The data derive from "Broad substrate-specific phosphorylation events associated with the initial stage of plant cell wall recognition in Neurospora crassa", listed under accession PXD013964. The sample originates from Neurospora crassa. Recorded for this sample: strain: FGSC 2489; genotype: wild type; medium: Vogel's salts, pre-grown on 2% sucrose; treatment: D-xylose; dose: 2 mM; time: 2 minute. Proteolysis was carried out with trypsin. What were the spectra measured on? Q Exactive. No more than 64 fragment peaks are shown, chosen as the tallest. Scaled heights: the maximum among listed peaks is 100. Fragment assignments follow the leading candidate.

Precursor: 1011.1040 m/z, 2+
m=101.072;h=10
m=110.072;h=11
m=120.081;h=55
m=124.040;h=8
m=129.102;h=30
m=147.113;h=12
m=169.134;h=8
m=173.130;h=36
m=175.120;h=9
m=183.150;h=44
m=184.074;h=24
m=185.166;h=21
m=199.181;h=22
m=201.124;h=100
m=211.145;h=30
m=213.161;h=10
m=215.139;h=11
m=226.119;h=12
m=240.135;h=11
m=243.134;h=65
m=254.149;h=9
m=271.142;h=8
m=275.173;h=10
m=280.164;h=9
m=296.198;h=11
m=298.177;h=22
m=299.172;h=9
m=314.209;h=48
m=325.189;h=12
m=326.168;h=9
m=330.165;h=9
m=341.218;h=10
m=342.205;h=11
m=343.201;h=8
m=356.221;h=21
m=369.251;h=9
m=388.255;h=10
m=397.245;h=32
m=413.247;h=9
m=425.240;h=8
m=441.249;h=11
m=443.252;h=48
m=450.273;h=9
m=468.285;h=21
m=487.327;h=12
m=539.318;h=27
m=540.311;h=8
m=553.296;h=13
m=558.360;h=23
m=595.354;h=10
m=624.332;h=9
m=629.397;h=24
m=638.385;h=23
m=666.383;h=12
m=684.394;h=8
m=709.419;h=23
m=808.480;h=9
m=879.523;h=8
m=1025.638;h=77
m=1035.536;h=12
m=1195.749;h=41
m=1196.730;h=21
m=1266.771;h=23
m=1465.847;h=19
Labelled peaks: 147.113 -> y1; 275.173 -> y3; 388.255 -> y4; 487.327 -> y5; 558.360 -> y6; 629.397 -> y7; 1025.638 -> y11; 1195.749 -> y13; 1266.771 -> y14; 1465.847 -> y17; 201.124 -> b2; 314.209 -> b3; 443.252 -> b4; 684.394 -> b7; 129.102 -> y1-H2O; 296.198 -> b3-H2O; 425.240 -> b4-H2O; 595.354 -> b6-H2O; 666.383 -> b7-H2O; 173.130 -> a2; 183.150 -> LP-CO internal; 185.166 -> VL-CO internal; 211.145 -> LP internal; 213.161 -> VL internal; 215.139 -> LE-CO internal; 243.134 -> LE internal; 271.142 -> GAAA internal; 280.164 -> LPS-H2O internal; 298.177 -> LPS internal; 341.218 -> VAAV internal; 342.205 -> VLE internal; 356.221 -> LEI internal; 397.245 -> PSLV internal; 468.285 -> PSLVA internal; 539.318 -> PSLVAA internal
Shortlist:
- TVLEIGAAAGLPSLVAAVLGAK | very strong
Modifications: none
Theoretical neutral mass: 2020.1932 Da
Error: +0.1 ppm
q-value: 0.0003
Protein match: Protein N-terminal and lysine N-methyltransferase efm7 (nnt-1, Q7S634)
Species: Neurospora crassa
Observed mass: 2020.193 Da